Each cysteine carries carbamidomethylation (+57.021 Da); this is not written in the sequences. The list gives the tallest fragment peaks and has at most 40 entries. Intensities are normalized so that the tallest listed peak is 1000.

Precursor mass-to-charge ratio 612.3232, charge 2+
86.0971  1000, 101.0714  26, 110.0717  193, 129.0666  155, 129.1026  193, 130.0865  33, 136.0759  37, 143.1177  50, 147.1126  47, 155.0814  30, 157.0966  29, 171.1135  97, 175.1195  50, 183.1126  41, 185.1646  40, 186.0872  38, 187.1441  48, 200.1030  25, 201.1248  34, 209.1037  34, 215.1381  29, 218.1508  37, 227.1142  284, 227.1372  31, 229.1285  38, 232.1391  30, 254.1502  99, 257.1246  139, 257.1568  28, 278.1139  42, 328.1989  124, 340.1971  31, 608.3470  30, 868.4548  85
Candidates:
1. AGAGVTLNEALHA	very high
Modified residues: none
Calculated mass: 1222.6306 Da
Precursor mass error: +1.0 ppm
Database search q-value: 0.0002
Identified fragments: 227.1142 -> y2 | 340.1971 -> y3 | 868.4548 -> y8 | 129.0666 -> b2 | 200.1030 -> b3 | 257.1246 -> b4 | 209.1037 -> y2-H2O | 101.0714 -> a2 | 229.1285 -> a4 | 129.1026 -> internal-GV-CO | 157.0966 -> internal-GV | 183.1126 -> internal-VT-H2O | 186.0872 -> internal-GAG | 187.1441 -> internal-TL-CO | 201.1248 -> internal-VT | 215.1381 -> internal-TL | 86.0971 -> immonium L/I | 110.0717 -> immonium H

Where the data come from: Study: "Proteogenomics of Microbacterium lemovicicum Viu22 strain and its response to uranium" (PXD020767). Source organism: Microbacterium sp. LEw-1055. Experimental condition: strain: Viu22. For digestion, trypsin was used. What were the spectra measured on? Q Exactive HF.